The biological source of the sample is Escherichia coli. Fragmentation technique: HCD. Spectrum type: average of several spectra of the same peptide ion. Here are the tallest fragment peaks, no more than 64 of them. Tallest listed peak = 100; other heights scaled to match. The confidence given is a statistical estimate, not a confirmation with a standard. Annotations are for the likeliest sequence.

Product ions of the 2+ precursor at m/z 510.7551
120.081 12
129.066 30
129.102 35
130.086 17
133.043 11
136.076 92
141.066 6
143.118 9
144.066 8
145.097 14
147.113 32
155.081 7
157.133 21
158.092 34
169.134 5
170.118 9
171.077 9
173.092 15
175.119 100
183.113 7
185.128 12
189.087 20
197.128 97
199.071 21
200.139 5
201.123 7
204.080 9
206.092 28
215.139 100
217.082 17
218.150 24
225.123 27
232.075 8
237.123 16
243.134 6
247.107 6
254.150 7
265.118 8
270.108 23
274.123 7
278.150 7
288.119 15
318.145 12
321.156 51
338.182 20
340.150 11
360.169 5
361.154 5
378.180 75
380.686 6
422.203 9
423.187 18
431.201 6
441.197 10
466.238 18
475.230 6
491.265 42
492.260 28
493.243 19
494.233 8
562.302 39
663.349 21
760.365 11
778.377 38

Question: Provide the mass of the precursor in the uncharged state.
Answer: 1019.496 Da. Working: subtract the proton mass 1.00728 from the m/z, then multiply by 2.

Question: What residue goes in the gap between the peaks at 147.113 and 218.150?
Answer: The interval measures 71.037 and matches alanine (A), residue mass 71.037.

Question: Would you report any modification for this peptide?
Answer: Yes, the peptide bears carbamidomethylation on C7.

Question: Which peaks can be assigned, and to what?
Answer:
- 129.102: y1-H2O
- 130.086: y1-NH3
- 133.043: immonium C(cam)
- 147.113: y1
- 200.139: y2-H2O
- 201.123: y2-NH3
- 215.139: a2
- 218.150: y2
- 225.123: b2-H2O
- 243.134: b2
- 270.108: internal DTA-H2O
- 288.119: internal DTA
- 340.150: b3-H2O
- 360.169: y3-H2O
- 361.154: y3-NH3
- 378.180: y3
- 380.686: y7-H2O 2+
- 441.197: b4-H2O
- 491.265: y4
- 492.260: y4 iso1
- 562.302: y5
- 663.349: y6
- 760.365: y7-H2O
- 778.377: y7

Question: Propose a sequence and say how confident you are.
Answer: EIDTAIC(+57.02)AK
Probability: 99%

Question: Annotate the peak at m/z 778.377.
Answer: You are looking at y7 at m/z 778.377, which corresponds to the last 7 residues (DTAICAK), charge 1+.

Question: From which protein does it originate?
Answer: Putative lipoprotein AcfD homolog (yghJ, P0CK95), residues 419 to 427.

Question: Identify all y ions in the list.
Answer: y1, y2, y3, y4, y5, y6 and y7.